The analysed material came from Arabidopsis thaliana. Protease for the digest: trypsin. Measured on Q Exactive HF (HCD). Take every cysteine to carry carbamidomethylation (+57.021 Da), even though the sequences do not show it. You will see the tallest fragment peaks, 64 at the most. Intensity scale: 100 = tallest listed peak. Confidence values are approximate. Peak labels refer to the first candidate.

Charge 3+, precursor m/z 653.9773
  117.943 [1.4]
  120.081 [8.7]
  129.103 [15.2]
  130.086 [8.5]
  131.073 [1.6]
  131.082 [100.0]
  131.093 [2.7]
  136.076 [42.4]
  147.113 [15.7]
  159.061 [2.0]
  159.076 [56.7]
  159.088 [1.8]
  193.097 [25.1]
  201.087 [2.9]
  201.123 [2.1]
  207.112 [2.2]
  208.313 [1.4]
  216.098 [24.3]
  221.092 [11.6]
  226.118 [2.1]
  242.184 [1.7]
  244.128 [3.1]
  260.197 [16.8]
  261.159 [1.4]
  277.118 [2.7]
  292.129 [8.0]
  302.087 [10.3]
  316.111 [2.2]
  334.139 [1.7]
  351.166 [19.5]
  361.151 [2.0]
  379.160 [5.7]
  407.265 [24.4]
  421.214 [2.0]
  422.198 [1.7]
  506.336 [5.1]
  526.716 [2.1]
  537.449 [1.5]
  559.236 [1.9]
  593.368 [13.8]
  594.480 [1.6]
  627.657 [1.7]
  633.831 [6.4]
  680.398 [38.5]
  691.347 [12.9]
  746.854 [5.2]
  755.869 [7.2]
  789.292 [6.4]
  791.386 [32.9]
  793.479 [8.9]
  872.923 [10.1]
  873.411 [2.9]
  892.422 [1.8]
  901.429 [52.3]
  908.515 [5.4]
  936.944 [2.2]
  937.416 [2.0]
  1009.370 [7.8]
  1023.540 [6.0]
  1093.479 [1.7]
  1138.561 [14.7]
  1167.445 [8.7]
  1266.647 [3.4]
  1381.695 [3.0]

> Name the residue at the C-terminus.
K, lysine.

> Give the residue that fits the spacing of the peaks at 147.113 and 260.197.
The spacing of 113.084 matches leucine or isoleucine (L/I), whose residue mass is 113.084.

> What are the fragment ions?
147.113 (y1 +K) | 260.197 (y2 +L) | 407.265 (y3 +F) | 506.336 (y4 +V) | 593.368 (y5 +S) | 680.398 (y6 +S) | 793.479 (y7 +L) | 908.515 (y8 +D) | 1023.540 (y9 +D) | 1138.561 (y10 +D) | 1266.647 (y11 +K) | 633.831 (y11++) | 1381.695 (y12 +D) | 691.347 (y12++) | 755.869 (y13++ +E) | 791.386 (y14++ +A) | 872.923 (y15++ +Y) | 901.429 (y16++ +G) | 936.944 (y17++ +A) | 159.076 (b2 +SA) | 216.098 (b3 +G) | 379.160 (b4 +Y) | 526.716 (b10++) | 1167.445 (b11 +D) | 129.103 (y1-H2O) | 130.086 (y1-NH3) | 242.184 (y2-H2O) | 746.854 (y13-H2O++) | 892.422 (y16-H2O++) | 361.151 (b4-H2O) | 131.082 (a2) | 351.166 (a4) | 193.097 (internal-GY-CO) | 201.087 (internal-AE) | 201.123 (internal-LS) | 221.092 (internal-GY) | 244.128 (internal-DK) | 261.159 (internal-FL) | 292.129 (internal-AGY) | 316.111 (internal-AED) | 120.081 (imm(F)) | 136.076 (imm(Y))

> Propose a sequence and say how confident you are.
1) SAGYAEDKDDDLSSVFLK (confident, 99%)

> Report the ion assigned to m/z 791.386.
It is y14++ at m/z 791.386: the last 14 residues (AEDKDDDLSSVFLK), charge 2+.

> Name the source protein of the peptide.
Ureidoglycolate hydrolase (UAH, Q8VXY9), residues 226 to 243; it is shared, with other genes numbering 3.